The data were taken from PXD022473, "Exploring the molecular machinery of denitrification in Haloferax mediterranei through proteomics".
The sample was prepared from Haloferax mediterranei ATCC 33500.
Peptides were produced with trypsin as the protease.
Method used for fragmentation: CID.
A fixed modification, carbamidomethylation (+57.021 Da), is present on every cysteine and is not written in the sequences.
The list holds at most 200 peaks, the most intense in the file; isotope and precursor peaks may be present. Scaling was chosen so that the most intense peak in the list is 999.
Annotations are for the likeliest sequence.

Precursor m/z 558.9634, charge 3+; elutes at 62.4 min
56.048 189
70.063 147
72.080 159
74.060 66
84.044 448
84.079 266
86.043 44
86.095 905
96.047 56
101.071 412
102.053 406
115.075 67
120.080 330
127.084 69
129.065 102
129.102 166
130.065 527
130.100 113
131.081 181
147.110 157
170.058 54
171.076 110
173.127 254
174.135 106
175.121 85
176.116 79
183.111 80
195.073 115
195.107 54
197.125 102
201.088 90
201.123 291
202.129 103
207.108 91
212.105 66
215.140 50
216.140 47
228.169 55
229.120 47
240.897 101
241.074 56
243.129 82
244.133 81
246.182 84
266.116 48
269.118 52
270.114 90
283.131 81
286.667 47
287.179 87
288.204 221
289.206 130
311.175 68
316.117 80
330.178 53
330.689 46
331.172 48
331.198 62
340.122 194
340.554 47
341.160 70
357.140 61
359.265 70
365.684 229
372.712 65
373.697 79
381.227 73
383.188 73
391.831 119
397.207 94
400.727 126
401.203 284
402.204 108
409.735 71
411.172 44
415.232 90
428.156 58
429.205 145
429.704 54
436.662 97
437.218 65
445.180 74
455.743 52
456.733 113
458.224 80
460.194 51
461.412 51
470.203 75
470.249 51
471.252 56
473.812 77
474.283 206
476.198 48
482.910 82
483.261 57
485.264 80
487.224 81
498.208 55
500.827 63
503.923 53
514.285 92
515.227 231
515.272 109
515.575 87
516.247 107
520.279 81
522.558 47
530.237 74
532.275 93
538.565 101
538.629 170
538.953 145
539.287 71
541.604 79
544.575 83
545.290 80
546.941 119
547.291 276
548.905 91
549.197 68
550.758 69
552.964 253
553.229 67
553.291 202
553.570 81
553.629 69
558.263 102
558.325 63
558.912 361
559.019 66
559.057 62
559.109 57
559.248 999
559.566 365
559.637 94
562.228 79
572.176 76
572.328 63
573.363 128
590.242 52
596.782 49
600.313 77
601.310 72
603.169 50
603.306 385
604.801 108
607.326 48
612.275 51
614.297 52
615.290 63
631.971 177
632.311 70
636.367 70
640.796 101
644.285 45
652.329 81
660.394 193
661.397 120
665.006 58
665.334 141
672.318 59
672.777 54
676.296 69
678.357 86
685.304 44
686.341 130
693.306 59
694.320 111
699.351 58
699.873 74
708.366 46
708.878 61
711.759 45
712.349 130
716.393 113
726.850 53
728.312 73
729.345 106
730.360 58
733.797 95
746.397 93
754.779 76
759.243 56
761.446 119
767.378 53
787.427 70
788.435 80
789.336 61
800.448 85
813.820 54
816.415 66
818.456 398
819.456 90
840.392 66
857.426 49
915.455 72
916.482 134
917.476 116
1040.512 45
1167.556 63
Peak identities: 147.110 [y1+], 74.060 [y1++], 246.182 [y2+], 359.265 [y3+], 474.283 [y4+], 573.363 [y5+], 287.179 [y5++], 660.394 [y6+], 761.446 [y7+], 381.227 [y7++], 818.456 [y8+], 409.735 [y8++], 243.129 [b2+], 600.313 [b4+], 729.345 [b5+], 429.205 [b6++], 129.102 [y1-H2O+], 228.169 [y2-H2O+], 372.712 [y7-NH3++], 800.448 [y8-H2O+], 400.727 [y8-H2O++], 708.366 [y12-NH3++], 397.207 [b3-NH3+], 840.392 [b6-NH3+], 215.140 [a2+], 552.964 [precursor-H2O+++], 553.291 [precursor-NH3+++], 487.224 [internal-EK[Carbamyl]W], 72.080 [imm(V)], 84.044 [imm(E-H2O)], 84.079 [imm(K-NH3)], 86.095 [imm(L/I)], 101.071 [imm(Q)], 102.053 [imm(E)], 429.704 [b6++ isotope], 553.629 [precursor-NH3+++ isotope], 661.397 [y6+ isotope], 819.456 [y8+ isotope]
Match: LEK[Carbamyl]WEQGTSVDIVK
How sure: likely, 75%
Alternative assignments: [Carbamyl]-LEKWEQGTSVDIVK - long shot, 10%
From protein: ABC transporter substrate-binding protein (dppA, I3R0P6) | Location: 251-264 | Protein's organism: Haloferax mediterranei | Observed mass: 1673.868 Da